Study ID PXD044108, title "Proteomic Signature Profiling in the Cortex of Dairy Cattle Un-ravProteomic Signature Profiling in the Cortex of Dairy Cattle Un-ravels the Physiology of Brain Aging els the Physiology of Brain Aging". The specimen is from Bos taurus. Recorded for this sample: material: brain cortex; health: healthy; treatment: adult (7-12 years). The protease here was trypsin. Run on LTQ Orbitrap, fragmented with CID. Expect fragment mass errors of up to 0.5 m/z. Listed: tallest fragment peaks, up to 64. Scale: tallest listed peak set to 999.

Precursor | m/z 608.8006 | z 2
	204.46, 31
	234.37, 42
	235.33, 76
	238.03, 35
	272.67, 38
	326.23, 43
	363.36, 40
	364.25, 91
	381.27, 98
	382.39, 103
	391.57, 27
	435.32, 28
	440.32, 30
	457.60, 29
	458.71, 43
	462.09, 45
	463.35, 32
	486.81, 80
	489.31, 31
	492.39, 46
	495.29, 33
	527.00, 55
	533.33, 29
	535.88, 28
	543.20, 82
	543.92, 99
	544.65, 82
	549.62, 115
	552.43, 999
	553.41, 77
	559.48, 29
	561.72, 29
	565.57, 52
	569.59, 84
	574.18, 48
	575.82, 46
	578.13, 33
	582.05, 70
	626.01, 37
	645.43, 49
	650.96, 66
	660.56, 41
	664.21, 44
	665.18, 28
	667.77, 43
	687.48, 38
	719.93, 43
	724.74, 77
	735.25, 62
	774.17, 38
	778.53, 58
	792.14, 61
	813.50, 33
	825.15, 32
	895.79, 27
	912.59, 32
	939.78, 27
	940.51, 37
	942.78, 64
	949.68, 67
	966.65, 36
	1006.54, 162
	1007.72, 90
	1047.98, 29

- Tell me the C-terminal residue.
  K (lysine).

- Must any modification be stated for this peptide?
  No, there is none to report.

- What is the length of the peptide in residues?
  A total of 13 residues.

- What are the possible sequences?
  LPGGNNSNSAASK - near certain, 99%

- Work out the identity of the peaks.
  234.37 y2, 463.35 y5, 778.53 y8, 949.68 y10, 1006.54 y11, 552.43 y12^2, 912.59 b10, 559.48 y6-H2O, 1007.72 y11+i

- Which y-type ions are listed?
  y2, y5, y8, y10, y11 and y12.

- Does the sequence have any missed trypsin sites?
  The peptide contains none.

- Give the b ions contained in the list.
  b10.

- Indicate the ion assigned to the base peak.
  The peak at m/z 552.43 is the ion y12^2, which here means the last 12 residues (PGGNNSNSAASK), charge 2+.